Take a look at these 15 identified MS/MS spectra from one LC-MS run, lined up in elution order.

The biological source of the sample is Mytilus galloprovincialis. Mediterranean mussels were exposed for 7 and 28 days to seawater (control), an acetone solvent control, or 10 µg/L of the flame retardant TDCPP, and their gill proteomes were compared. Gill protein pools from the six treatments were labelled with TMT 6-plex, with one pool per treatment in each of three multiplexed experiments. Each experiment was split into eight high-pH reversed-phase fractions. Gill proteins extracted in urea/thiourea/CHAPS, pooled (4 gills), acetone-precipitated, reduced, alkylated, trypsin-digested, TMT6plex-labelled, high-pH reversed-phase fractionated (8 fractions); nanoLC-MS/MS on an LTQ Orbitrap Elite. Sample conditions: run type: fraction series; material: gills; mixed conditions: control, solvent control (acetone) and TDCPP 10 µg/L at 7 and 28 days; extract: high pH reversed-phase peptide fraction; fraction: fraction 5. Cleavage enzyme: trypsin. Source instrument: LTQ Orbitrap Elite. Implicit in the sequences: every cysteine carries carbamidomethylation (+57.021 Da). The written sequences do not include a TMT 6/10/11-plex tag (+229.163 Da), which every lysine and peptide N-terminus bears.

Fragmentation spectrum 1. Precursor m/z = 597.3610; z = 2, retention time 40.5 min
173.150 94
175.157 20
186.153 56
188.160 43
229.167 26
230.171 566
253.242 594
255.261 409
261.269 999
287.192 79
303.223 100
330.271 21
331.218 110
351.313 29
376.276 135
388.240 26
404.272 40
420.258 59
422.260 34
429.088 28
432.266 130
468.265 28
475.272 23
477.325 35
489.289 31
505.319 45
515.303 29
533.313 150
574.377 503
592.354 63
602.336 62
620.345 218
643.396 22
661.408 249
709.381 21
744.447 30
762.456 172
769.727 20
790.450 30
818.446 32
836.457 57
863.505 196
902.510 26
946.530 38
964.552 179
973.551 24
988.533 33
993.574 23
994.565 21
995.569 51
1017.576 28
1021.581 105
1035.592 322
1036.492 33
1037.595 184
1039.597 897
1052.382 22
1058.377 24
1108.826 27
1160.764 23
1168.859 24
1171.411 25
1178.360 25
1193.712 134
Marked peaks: {"376.276": "y_1 +K", "477.325": "y_2 +T", "574.377": "y_3 +P", "661.408": "y_4 +S", "762.456": "y_5 +T", "863.505": "y_6 +T", "331.218": "b_1 +T", "432.266": "b_2 +T", "533.313": "b_3 +T", "620.345": "b_4 +S", "818.446": "b_6 +PT", "643.396": "y_4-H2O", "744.447": "y_5-H2O", "515.303": "b_3-H2O", "602.336": "b_4-H2O", "303.223": "a_1", "404.272": "a_2", "505.319": "a_3", "592.354": "a_4", "790.450": "a_6", "1193.712": "p", "230.171": "cleaved tag"}
Peptide candidates:
1. TTTSPTK - 99%
Molecular formula: C46[13C]8H94N10[15N]2O17

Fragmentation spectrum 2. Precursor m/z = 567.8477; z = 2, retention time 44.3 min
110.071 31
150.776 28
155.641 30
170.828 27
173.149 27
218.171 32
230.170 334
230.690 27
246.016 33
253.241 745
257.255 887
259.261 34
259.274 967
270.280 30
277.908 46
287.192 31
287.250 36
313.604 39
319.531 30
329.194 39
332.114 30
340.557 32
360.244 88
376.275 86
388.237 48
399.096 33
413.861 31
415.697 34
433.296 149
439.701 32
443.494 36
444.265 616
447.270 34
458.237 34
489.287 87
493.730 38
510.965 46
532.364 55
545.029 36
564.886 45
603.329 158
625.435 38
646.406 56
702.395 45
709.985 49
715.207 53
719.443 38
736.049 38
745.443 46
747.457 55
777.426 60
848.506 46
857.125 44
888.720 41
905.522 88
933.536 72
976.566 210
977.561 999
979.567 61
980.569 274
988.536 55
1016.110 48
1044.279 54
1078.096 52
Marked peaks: {"376.275": "y_1 +K", "433.296": "y_2 +G", "532.364": "y_3 +V", "646.406": "y_4 +N", "747.457": "y_5 +T", "848.506": "y_6 +T", "287.192": "b_1 +G", "388.237": "b_2 +T", "489.287": "b_3 +T", "603.329": "b_4 +N", "702.395": "b_5 +V", "360.244": "a_2", "230.170": "cleaved tag"}
Peptide candidates:
1. GTTNVGK - 90%
Molecular formula: C43[13C]8H89N11[15N]2O15
Organism: Mytilus galloprovincialis

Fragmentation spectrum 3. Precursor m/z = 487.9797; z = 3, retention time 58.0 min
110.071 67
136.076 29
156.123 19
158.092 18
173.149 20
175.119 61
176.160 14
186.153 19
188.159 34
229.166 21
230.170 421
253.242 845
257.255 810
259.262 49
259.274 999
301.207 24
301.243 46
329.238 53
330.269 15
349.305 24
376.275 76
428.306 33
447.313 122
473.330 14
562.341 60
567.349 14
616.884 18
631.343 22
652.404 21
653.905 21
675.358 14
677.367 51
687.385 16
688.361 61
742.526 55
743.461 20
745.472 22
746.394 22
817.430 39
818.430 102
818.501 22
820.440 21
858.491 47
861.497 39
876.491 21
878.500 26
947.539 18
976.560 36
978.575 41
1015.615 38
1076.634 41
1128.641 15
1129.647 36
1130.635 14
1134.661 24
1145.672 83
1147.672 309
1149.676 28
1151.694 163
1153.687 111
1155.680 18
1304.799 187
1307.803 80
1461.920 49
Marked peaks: {"376.275": "y_1 +K", "447.313": "y_2 +A", "562.341": "y_3 +D", "677.367": "y_4 +D", "567.349": "y_6++ +VK", "329.238": "b_1 +V", "428.306": "b_2 +V", "1015.615": "b_5 +KDD", "301.243": "a_1", "1461.920": "p", "230.170": "cleaved tag"}
Peptide candidates:
1. VVKDDAK - 90%
Molecular formula: C57[13C]12H119N12[15N]3O18
Organism: Mytilus galloprovincialis

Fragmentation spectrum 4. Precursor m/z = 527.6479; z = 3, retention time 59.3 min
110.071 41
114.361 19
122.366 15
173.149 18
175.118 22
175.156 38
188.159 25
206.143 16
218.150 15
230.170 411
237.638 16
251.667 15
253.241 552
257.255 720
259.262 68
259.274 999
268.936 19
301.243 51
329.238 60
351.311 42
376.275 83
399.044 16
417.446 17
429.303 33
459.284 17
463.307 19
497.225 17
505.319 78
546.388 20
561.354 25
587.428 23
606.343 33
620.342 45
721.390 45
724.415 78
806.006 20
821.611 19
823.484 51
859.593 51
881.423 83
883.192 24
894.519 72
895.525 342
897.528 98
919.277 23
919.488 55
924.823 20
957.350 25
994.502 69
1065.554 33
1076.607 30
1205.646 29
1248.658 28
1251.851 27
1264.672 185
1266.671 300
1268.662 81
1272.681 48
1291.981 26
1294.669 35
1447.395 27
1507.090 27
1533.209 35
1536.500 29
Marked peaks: {"376.275": "y_1 +K", "505.319": "y_2 +E", "620.342": "y_3 +D", "721.390": "y_4 +T", "881.423": "y_5 +C", "994.502": "y_6 +L", "587.428": "b_1 +K", "1076.607": "b_5", "1205.646": "b_6 +E", "230.170": "cleaved tag"}
Peptide candidates:
1. KLCTDEK - 90%
Molecular formula: C60[13C]12H124N13[15N]3O20S
Organism: Mytilus galloprovincialis

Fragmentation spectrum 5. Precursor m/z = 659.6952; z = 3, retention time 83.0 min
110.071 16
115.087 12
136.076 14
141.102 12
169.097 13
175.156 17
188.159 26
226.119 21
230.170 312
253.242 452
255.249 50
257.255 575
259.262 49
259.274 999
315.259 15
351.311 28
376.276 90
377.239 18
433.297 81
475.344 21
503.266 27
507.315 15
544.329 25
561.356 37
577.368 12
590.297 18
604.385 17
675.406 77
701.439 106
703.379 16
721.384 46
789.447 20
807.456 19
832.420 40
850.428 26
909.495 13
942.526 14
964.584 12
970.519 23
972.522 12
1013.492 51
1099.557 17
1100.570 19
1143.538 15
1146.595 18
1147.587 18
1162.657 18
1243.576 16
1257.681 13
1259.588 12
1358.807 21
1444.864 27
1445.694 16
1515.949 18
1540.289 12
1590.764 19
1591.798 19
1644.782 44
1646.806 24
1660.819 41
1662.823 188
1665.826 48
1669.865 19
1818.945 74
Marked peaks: {"376.276": "y_1 +K", "433.297": "y_2 +G", "561.356": "y_3 +Q", "721.384": "y_4 +C", "850.428": "y_5 +E", "1013.492": "y_6 +Y", "1243.576": "y_8 +TE", "377.239": "b_1 +F", "964.584": "b_4 +KTE", "544.329": "y_3-NH3", "703.379": "y_4-H2O", "832.420": "y_5-H2O", "136.076": "immonium Y", "230.170": "cleaved tag"}
Peptide candidates:
1. FKTEYECQGK - 90%
Molecular formula: C80[13C]12H144N17[15N]3O25S
Organism: Mytilus galloprovincialis

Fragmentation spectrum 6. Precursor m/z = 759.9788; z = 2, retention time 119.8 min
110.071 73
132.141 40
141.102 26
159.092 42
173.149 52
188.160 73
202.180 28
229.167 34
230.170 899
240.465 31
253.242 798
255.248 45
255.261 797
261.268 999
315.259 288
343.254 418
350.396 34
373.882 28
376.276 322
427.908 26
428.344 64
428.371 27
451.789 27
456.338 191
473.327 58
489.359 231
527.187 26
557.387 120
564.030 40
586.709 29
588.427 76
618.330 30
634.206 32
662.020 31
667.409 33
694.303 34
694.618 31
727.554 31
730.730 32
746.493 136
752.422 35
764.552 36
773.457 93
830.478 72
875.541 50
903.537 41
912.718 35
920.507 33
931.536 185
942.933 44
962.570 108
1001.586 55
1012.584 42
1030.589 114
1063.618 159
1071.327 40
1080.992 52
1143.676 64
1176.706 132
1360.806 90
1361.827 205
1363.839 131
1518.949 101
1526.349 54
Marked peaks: {"376.276": "y_1 +K", "489.359": "y_2 +I", "588.427": "y_3 +V", "746.493": "y_5 +GT", "875.541": "y_6 +E", "962.570": "y_7 +S", "1063.618": "y_8 +T", "1176.706": "y_9 +I", "343.254": "b_1 +I", "456.338": "b_2 +I", "557.387": "b_3 +T", "773.457": "b_5 +SE", "830.478": "b_6 +G", "931.536": "b_7 +T", "1030.589": "b_8 +V", "1143.676": "b_9 +I", "1012.584": "b_8-H2O", "315.259": "a_1", "428.344": "a_2", "903.537": "a_7", "1518.949": "p", "230.170": "cleaved tag"}
Peptide candidates:
1. IITSEGTVIK - 99%
Molecular formula: C63[13C]8H125N13[15N]2O20
Organism: Mytilus galloprovincialis

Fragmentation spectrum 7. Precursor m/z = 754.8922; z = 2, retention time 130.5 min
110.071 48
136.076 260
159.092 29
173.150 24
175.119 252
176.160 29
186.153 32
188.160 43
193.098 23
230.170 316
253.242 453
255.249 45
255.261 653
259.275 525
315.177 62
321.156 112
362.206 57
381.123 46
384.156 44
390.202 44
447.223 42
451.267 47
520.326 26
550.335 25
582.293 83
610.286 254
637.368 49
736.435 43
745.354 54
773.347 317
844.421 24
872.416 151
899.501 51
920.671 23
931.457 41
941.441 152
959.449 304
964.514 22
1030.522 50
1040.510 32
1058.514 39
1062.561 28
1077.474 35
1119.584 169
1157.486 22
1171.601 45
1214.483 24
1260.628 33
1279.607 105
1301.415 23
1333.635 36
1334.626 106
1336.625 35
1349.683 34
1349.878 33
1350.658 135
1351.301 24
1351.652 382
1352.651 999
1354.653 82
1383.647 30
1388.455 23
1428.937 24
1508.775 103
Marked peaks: {"175.119": "y_1 +R", "451.267": "y_3 +LY", "550.335": "y_4 +V", "637.368": "y_5 +S", "736.435": "y_6 +V", "899.501": "y_7 +Y", "1062.561": "y_8 +Y", "1119.584": "y_9 +G", "390.202": "b_1 +C", "447.223": "b_2 +G", "610.286": "b_3 +Y", "773.347": "b_4 +Y", "872.416": "b_5 +V", "959.449": "b_6 +S", "1058.514": "b_7 +V", "1171.601": "b_8 +L", "321.156": "y_2-NH3", "941.441": "b_6-H2O", "1040.510": "b_7-H2O", "362.206": "a_1", "582.293": "a_3", "745.354": "a_4", "844.421": "a_5", "931.457": "a_6", "1030.522": "a_7", "1508.775": "p", "384.156": "int. GYY", "136.076": "immonium Y", "230.170": "cleaved tag"}
Peptide candidates:
1. CGYYVSVLYR - 99%
Molecular formula: C67[13C]4H106N15[15N]O18S
Organism: Mytilus galloprovincialis

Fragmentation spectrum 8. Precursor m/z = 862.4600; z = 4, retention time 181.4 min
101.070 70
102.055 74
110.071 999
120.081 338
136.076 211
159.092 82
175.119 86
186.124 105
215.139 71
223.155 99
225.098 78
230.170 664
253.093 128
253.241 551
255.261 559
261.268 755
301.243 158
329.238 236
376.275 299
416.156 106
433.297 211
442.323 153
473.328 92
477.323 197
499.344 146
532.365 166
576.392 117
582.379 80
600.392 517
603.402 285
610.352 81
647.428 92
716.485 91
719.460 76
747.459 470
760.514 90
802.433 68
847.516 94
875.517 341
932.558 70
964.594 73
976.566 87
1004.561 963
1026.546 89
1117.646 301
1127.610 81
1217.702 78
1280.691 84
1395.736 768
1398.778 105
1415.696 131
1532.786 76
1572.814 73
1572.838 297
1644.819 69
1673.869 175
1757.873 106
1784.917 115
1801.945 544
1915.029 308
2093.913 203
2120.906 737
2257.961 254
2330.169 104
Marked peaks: {"376.275": "y_1 +K", "477.323": "y_2 +T", "576.392": "y_3 +V", "647.428": "y_4 +A", "760.514": "y_5 +L", "932.558": "y_7 +GD", "1217.702": "y_9 +ER", "1572.838": "y_12 +PEE", "1801.945": "y_14 +QT", "1915.029": "y_15 +I", "1026.546": "y_16++ +H", "2330.169": "y_18 +YD", "329.238": "b_1 +V", "442.323": "b_2 +L", "499.344": "b_3 +G", "600.392": "b_4 +T", "747.459": "b_5 +F", "875.517": "b_6 +Q", "1004.561": "b_7 +E", "1117.646": "b_8 +I", "1395.736": "b_10 +YD", "1532.786": "b_11 +H", "1784.917": "y_14-NH3", "1415.696": "y_22-NH3++", "582.379": "b_4-H2O", "301.243": "a_1", "719.460": "a_5", "976.566": "a_7", "225.098": "int. DH-CO", "253.093": "int. DH", "416.156": "int. YDH", "101.070": "immonium Q", "102.055": "immonium E", "110.071": "immonium H", "120.081": "immonium F", "136.076": "immonium Y", "230.170": "cleaved tag"}
Peptide candidates:
1. VLGTFQEIYDHIQTPEEERGDLAVTK - 99%
Molecular formula: C148[13C]8H246N36[15N]2O49
Organism: Mytilus galloprovincialis

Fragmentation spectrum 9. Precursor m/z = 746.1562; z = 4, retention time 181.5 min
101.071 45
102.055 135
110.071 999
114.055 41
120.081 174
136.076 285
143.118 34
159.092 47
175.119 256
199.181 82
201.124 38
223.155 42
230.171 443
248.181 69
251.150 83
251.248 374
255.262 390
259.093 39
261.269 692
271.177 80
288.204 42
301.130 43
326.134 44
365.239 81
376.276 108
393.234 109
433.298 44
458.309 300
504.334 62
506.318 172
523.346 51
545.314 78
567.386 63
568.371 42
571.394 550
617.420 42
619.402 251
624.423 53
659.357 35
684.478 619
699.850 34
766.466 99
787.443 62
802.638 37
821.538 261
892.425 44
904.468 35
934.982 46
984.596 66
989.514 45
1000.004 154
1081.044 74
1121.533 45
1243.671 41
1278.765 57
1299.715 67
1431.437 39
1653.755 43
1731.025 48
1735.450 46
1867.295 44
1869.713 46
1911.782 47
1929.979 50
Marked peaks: {"175.119": "y_1 +R", "288.204": "y_2 +I", "458.309": "y_4 +GI", "571.394": "y_5 +L", "684.478": "y_6 +L", "821.538": "y_7 +H", "984.596": "y_8 +Y", "1299.715": "y_11 +GEE", "393.234": "b_1 +Y", "506.318": "b_2 +L", "619.402": "b_3 +I", "766.466": "b_4 +F", "934.982": "b_12++", "1081.044": "b_14++ +EY", "271.177": "y_2-NH3", "365.239": "a_1", "223.155": "int. HL-CO", "251.150": "int. HL", "259.093": "int. EE", "301.130": "int. YH", "659.357": "int. GEKD", "102.055": "immonium E", "110.071": "immonium H", "120.081": "immonium F", "136.076": "immonium Y", "230.171": "cleaved tag"}
Peptide candidates:
1. YLIFGEKDEEGEEYHLLGIIR - 99%
Molecular formula: C132[13C]8H215N29[15N]2O40
Organism: Mytilus galloprovincialis

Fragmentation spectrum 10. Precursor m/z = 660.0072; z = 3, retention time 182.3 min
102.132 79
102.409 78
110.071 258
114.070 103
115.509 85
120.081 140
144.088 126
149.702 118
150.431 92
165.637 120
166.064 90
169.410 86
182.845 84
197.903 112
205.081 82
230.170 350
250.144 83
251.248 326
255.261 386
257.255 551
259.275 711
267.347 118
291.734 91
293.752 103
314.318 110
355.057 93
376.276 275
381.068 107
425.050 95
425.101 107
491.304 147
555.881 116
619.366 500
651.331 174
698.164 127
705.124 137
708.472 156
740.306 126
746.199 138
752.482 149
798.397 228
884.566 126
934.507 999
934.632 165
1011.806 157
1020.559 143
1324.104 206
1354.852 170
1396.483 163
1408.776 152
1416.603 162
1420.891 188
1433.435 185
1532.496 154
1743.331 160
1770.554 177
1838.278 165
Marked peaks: {"376.276": "y_1 +K", "491.304": "y_2 +D", "651.331": "y_3 +C", "798.397": "y_4 +F", "619.366": "b_3 +LFE", "934.507": "b_6 +ISD", "120.081": "immonium F", "230.170": "cleaved tag"}
Peptide candidates:
1. LFEISDVM[Oxidation]FCDK - 99%
Molecular formula: C83[13C]8H142N16[15N]2O26S2
Organism: Mytilus galloprovincialis

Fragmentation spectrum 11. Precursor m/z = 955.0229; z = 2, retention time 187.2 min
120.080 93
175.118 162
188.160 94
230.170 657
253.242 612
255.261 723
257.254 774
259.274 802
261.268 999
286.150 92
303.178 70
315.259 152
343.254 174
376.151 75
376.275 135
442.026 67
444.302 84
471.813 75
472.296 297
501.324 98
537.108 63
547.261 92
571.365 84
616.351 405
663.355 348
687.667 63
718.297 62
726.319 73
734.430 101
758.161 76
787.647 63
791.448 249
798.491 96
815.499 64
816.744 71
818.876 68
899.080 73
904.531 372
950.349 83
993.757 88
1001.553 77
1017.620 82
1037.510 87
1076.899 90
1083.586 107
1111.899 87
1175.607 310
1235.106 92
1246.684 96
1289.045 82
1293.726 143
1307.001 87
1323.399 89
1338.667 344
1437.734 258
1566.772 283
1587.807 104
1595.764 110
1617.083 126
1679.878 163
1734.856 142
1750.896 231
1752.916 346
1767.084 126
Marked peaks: {"175.118": "y_1 +R", "303.178": "y_2 +Q", "663.355": "y_5 +VNF", "1175.607": "y_10", "1338.667": "y_11 +Y", "1437.734": "y_12 +V", "1566.772": "y_13 +E", "343.254": "b_1 +L", "472.296": "b_2 +E", "571.365": "b_3 +V", "734.430": "b_4 +Y", "791.448": "b_5 +G", "904.531": "b_6 +L", "1017.620": "b_7 +I", "1246.684": "b_9 +ND", "286.150": "y_2-NH3", "547.261": "y_4-NH3", "315.259": "a_1", "444.302": "a_2", "120.080": "immonium F", "230.170": "cleaved tag"}
Peptide candidates:
1. LEVYGLINDVNFQR - 99%
Molecular formula: C84[13C]4H138N21[15N]O25

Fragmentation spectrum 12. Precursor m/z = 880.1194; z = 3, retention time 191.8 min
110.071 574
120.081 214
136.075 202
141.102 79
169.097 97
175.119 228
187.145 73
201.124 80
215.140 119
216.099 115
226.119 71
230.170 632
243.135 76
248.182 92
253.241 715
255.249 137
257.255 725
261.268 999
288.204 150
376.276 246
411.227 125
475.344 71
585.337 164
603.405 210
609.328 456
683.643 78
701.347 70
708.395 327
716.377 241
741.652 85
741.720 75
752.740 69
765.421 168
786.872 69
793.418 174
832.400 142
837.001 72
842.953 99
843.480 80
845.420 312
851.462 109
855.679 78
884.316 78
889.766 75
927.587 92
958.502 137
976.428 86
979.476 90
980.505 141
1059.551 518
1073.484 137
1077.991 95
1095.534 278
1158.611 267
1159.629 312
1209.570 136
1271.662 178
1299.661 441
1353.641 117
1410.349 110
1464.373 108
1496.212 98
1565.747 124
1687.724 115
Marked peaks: {"175.119": "y_1 +R", "288.204": "y_2 +I", "585.337": "y_5 +PAE", "716.377": "y_6 +M", "845.420": "y_7 +E", "958.502": "y_8 +I", "1059.551": "y_9 +T", "1158.611": "y_10 +V", "609.328": "b_3 +MTF", "708.395": "b_4 +V", "765.421": "b_5 +G", "980.505": "b_7 +NT", "1095.534": "b_8 +D", "1209.570": "b_9 +N", "411.227": "int. PAEI", "120.081": "immonium F", "230.170": "cleaved tag"}
Peptide candidates:
1. MTFVGNTDNTGIVTIEMPAEIR - 99%
Molecular formula: C111[13C]4H189N28[15N]O37S2
Organism: Mytilus galloprovincialis

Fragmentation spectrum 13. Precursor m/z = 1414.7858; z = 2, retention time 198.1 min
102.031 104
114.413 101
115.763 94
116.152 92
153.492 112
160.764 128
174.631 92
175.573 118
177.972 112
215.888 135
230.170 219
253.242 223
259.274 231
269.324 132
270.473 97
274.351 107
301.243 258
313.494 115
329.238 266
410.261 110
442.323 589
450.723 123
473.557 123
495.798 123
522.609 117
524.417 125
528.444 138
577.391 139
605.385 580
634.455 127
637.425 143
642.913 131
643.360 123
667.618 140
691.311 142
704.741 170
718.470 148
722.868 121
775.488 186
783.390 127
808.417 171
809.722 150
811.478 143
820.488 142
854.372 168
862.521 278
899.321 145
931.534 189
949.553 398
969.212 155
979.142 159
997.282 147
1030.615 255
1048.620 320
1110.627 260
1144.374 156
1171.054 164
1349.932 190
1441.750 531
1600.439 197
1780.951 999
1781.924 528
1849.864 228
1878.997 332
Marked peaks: {"811.478": "y_7", "1110.627": "y_10 +GLE", "1441.750": "y_13 +TTE", "1780.951": "y_16 +PLE", "329.238": "b_1 +V", "442.323": "b_2 +L", "605.385": "b_3 +Y", "718.470": "b_4 +I", "775.488": "b_5 +G", "862.521": "b_6 +S", "949.553": "b_7 +S", "1048.620": "b_8 +V", "931.534": "b_7-H2O", "1030.615": "b_8-H2O", "301.243": "a_1", "577.391": "a_3", "230.170": "cleaved tag"}
Peptide candidates:
1. VLYIGSSVPLETTEGLEAVQQPLR - 90%
Molecular formula: C124[13C]4H211N30[15N]O40
Organism: Mytilus galloprovincialis

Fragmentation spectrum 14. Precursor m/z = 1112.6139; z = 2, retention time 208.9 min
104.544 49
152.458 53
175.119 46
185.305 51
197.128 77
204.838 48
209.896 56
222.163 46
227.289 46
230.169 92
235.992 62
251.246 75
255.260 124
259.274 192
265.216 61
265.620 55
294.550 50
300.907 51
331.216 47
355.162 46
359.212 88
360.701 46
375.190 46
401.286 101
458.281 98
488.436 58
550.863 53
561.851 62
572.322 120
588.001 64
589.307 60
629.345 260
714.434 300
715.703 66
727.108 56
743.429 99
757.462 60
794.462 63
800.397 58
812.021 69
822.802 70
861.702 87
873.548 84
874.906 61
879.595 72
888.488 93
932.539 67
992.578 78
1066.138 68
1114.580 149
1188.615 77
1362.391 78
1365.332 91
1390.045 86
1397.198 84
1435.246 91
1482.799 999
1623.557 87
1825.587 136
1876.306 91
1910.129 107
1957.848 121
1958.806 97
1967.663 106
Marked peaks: {"175.119": "y_1 +R", "401.286": "y_3 +II", "888.488": "y_7", "1114.580": "y_9 +PE", "1482.799": "y_13", "359.212": "b_1 +E", "458.281": "b_2 +V", "572.322": "b_3 +N", "629.345": "b_4 +G", "331.216": "a_1", "355.162": "int. PEQ", "230.169": "cleaved tag"}
Peptide candidates:
1. EVNGIPVATPEQLMDIIR - 99%
Molecular formula: C95[13C]4H167N24[15N]O30S
Organism: Mytilus galloprovincialis

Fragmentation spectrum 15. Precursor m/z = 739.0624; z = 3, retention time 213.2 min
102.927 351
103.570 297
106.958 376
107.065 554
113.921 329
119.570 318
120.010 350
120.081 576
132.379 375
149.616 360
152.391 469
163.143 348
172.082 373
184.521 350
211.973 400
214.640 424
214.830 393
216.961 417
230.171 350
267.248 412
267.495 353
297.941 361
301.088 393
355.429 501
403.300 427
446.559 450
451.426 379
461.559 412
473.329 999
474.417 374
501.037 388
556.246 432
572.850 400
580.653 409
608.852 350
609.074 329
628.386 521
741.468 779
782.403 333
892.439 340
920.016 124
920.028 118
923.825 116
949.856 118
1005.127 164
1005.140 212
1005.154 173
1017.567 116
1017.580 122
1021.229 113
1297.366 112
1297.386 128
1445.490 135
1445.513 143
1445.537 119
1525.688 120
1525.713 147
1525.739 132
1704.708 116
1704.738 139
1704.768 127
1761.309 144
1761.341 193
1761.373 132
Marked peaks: {"473.329": "y_2 +PK", "628.386": "b_4", "741.468": "b_5 +I", "1017.580": "b_7 +FE", "120.081": "immonium F", "230.171": "cleaved tag"}
Peptide candidates:
1. IIGDIFEYTSENMPK - 90%
Molecular formula: C95[13C]8H161N19[15N]2O30S
Organism: Mytilus galloprovincialis